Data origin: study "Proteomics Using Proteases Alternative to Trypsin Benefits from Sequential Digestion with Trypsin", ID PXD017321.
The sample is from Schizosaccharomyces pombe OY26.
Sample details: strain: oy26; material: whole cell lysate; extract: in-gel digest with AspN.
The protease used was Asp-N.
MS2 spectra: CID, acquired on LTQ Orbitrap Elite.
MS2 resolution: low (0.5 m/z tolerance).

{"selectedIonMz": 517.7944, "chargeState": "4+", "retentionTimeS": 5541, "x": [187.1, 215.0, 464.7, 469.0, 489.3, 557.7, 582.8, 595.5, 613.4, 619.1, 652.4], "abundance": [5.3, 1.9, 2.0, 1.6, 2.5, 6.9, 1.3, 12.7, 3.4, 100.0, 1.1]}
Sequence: DVALVRHIVETFKKNEGL
Estimated confidence: 60%
Alternative assignments: none
Precursor neutral mass: 2067.148 Da
Identified fragments: y16^3 at 619.1; a2 at 187.1; b2 at 215.0